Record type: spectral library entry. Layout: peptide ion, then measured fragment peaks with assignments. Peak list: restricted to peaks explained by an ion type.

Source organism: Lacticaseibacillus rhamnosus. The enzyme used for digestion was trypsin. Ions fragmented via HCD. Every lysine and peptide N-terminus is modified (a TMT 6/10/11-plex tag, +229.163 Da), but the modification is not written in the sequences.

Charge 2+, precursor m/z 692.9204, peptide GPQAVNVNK
```text
(230.17, 100) whole tag
(259.20, 11) a_1
(287.19, 40) b_1
(376.28, 37) y_1
(490.32, 42) y_2
(512.30, 18) b_3
(583.34, 32) b_4
(682.41, 23) b_5
(684.41, 40) parent-NH3^2
(703.43, 44) y_4
(796.45, 21) b_6
(802.50, 18) y_5
(1098.65, 17) y_8
```
Confidence: 0.99

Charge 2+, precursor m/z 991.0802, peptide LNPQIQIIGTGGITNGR
```text
(175.12, 10) y_1
(230.17, 70) whole tag
(232.14, 8) y_2
(315.26, 26) a_1
(343.25, 52) b_1
(429.30, 28) a_2
(457.30, 100) b_2
(554.35, 9) b_3
(674.35, 15) y_7
(682.41, 24) b_4
(795.49, 21) b_5
(832.43, 42) y_9
(923.55, 26) b_6
(945.51, 26) y_10
(982.07, 10) parent-H2O^2
(982.56, 53) parent-NH3^2
(1036.64, 14) b_7
(1058.60, 15) y_11
(1149.72, 11) b_8
(1186.66, 27) y_12
(1299.74, 17) y_13
(1524.86, 96) y_15
(1638.89, 43) y_16
```
Confidence: 0.99